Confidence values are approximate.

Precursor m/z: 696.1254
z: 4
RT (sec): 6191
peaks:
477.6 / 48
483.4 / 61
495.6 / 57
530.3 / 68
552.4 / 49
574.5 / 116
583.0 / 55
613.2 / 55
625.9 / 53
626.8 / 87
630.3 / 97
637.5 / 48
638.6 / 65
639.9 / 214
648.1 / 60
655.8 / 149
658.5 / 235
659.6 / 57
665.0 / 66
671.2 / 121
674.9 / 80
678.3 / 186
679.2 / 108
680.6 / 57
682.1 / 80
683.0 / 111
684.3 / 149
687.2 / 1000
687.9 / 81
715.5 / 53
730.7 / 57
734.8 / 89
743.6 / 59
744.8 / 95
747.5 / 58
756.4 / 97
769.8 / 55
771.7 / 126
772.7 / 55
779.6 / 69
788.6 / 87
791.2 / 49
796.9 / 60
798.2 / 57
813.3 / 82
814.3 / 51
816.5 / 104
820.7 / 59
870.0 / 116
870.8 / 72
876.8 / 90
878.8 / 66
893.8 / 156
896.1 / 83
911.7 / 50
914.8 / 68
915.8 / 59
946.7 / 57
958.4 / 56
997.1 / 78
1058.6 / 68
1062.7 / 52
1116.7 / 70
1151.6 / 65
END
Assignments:
- y(5), 658.5
- y(6), 771.7
- b(11)++, 639.9
- b(13)++, 744.8
- b(14)++, 788.6
- b(15)++, 870.0
- b(18)+++, 671.2
- b(19)++, 1062.7
- a(6), 687.2
- b(23)+++ or y(15)++, 876.8
- y(5) isotope, 659.6
- y(6) isotope, 772.7
Proposed sequence: NR(+10)VDGYVTNK(+8)LPLSYNGTIIDQFK(+8) - 99%
Modified residues: a heavy SILAC label on R2, a heavy SILAC label on K10 and a heavy SILAC label on K24
Calculated mass: 2780.4707 Da
Backbone bonds with an ion: 6 of 23
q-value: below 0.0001
Precursor neutral mass: 2780.472 Da
Order not shown by the fragments: N1-L11, P12-L13, N16-T18, I20-K24

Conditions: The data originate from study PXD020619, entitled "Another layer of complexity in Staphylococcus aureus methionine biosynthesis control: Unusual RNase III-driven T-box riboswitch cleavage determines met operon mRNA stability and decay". The sample is from Staphylococcus aureus subsp. aureus str. Newman. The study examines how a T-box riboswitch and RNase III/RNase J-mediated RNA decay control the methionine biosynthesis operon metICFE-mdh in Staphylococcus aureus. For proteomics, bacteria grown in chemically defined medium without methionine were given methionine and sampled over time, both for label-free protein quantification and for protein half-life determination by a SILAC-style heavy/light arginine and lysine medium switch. The peptides come from proteins digested with trypsin. Fragment ions were generated by CID. The fragment scans are low resolution (about ±0.5 m/z).